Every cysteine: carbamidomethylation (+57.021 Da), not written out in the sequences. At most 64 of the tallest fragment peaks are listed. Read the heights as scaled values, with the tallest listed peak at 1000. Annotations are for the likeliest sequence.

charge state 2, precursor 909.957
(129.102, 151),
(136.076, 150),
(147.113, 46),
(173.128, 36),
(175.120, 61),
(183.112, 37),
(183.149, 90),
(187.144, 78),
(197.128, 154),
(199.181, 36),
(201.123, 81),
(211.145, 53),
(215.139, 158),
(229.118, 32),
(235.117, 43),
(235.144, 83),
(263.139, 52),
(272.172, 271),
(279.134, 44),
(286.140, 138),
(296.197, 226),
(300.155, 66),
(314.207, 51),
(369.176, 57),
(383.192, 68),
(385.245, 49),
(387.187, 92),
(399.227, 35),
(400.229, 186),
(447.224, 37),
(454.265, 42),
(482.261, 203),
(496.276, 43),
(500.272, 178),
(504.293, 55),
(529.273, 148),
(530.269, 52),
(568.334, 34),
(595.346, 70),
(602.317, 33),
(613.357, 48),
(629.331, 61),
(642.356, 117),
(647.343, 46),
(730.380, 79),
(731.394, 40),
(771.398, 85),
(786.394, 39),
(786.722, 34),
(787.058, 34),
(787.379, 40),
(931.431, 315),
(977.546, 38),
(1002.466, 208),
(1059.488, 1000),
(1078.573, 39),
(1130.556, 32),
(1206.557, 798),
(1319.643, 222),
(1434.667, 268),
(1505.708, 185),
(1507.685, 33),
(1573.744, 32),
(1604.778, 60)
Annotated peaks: y1 175.120, y2 272.172, y3 400.229, y4 529.273, y5 642.356, y6 771.398, y7 931.431, y8 1002.466, y9 1059.488, y10 1206.557, y11 1319.643, y12 1434.667, y13 1505.708, y14 1604.778, b2 215.139, b3 314.207, b4 385.245, b5 500.272, b6 613.357, b2-H2O 197.128, b3-H2O 296.197, b5-H2O 482.261, b6-H2O 595.346, a2 187.144, internal TV-CO 173.128, internal TV-H2O 183.112, internal TV 201.123, internal DL 229.118, internal VAD 286.140, internal ADL 300.155, internal TVAD 387.187, internal VADL 399.227, internal ADLF 447.224
Candidates:
- ITVADLFGACEIEQPR, 0.99
Modified residues: only the fixed ones; Theoretical neutral mass: 1817.8982 Da; Intensity explained: 77%; Cleavages seen: 14 of 15; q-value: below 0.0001; Precursor neutral mass: 1817.899 Da; Order not shown by the fragments: I1-T2

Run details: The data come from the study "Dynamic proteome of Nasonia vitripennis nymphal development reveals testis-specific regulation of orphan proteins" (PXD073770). Sample from Nasonia vitripennis. Proteins were subjected to digestion with trypsin. MS/MS acquired on Q Exactive HF.